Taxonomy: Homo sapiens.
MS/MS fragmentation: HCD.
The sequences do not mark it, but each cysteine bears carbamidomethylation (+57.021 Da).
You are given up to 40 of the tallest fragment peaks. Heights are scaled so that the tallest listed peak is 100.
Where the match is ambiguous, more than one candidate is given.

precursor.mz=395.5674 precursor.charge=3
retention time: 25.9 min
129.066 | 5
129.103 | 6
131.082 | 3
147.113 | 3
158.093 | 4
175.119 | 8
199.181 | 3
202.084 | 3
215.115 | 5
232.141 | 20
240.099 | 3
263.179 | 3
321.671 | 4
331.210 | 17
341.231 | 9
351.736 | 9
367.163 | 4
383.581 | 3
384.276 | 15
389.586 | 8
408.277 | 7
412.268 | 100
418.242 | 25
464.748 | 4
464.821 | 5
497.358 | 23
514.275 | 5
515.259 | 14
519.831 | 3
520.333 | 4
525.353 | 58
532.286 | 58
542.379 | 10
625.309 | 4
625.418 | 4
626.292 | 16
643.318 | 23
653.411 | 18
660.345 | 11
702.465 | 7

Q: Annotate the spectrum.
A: y1 +R at 175.119; y2 +G at 232.141; y3 +V at 331.210; y4 +S at 418.242; y5 +N at 532.286; y6 +Q at 660.345; b3 +RLA at 341.231; b4 +A at 412.268; b5 +L at 525.353; b5++ at 263.179; b6 +Q at 653.411; y1-NH3 at 158.093; y2-NH3 at 215.115; y5-H2O at 514.275; y5-NH3 at 515.259; y6-NH3 at 643.318; y6-H2O++ at 321.671; a4 at 384.276; a5 at 497.358; a6 at 625.418; int. NS at 202.084

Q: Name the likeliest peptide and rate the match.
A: RLAALQNSVGR
Chance of being right: 99%
Could also be: none

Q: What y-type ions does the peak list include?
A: y1, y2, y3, y4, y5 and y6.

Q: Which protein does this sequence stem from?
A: Fibulin-7 (FBLN7, Q53RD9), residues 61 to 71.

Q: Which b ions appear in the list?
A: b3, b4, b5 and b6.